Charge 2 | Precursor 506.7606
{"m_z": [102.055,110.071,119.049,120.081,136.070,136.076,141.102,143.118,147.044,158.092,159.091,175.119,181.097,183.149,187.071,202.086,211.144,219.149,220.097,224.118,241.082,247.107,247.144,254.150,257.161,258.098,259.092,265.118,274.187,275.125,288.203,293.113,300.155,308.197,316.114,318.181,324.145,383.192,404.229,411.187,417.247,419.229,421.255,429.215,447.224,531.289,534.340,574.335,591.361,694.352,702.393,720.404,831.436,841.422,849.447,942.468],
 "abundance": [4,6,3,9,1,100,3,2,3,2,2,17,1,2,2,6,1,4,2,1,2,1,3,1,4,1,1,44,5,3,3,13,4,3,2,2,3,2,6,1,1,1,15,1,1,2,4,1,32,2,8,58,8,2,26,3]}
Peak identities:
102.055 → imm(E)
120.081 → imm(F)
136.076 → imm(Y)
158.092 → y1-NH3
175.119 → y1
187.071 → internal-EG
219.149 → internal-FV-CO
241.082 → internal-Q(+0.98)E-H2O
247.144 → internal-FV
257.161 → y2-NH3
259.092 → internal-Q(+0.98)E
265.118 → a2
274.187 → y2
293.113 → b2
300.155 → internal-EGI
316.114 → internal-Q(+0.98)EG
318.181 → internal-GIF
404.229 → y3-NH3
417.247 → internal-GIFV
421.255 → y3
447.224 → internal-EGIF
534.340 → y4
574.335 → y5-NH3
591.361 → y5
702.393 → y6-H2O
720.404 → y6
831.436 → y7-H2O
849.447 → y7
First choice: YQ(+0.98)EGIFVR (almost certain, 99%)
Molecular formula: C47H69N11O14; Error: +4.0 ppm; Matched intensity: 85%; Source protein: Titin (TTN, Q8WZ42); Protein's organism: Homo sapiens; Order taken from the database: none

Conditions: Species: Homo sapiens. Recorded for this sample: clinical group: histologically normal; time: adult; material: heart; extract: basic reversed-phase peptide fractionation; method: basic reversed-phase fractionation, LTQ Orbitrap Velos; fraction: 03. The proteins underwent trypsin digestion. Fragment ions were generated by HCD.